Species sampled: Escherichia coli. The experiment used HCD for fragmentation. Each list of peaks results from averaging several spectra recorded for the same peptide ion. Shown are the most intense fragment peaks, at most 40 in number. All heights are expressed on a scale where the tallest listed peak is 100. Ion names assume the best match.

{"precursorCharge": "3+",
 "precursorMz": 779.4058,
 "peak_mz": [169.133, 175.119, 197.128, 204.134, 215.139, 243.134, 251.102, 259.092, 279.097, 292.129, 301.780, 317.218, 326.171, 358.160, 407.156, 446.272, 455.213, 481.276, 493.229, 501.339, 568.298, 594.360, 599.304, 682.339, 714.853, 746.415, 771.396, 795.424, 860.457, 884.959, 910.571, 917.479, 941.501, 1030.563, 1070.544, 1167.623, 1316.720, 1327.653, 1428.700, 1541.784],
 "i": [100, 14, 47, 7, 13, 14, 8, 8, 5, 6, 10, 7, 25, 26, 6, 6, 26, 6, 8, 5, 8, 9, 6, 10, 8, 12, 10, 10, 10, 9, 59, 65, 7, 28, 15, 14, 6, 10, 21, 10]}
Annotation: a2 169.133; y1 175.119; b2 197.128; internal-IT 215.139; internal-EL 243.134; internal-EE 259.092; b3 326.171; internal-VEE 358.160; y4 446.272; b4 455.213; b5 568.298; b6 682.339; y14²⁺ 714.853; y8 746.415; y15²⁺ 771.396; b7 795.424; y9 860.457; y17²⁺ 884.959; y10 917.479; y18²⁺ 941.501; y11 1030.563; y20²⁺ 1070.544; y12 1167.623; y13 1327.653; y14 1428.700; y15 1541.784
Best candidate: PVEELNIITC[+57.0215]HLGNGGSVSAIR
Probability: 99%
Modified residues: carbamidomethylation on C10
Theoretical neutral mass: 2335.1954 Da
Matched intensity: 78%
Backbone bonds with an ion: 15 of 21
From protein: Acetate kinase (ackA, P0A6A3)
Location: 200-221
Taxon: Escherichia coli
Stretches of unproven order: P1-V2, G15-V18, S19-I21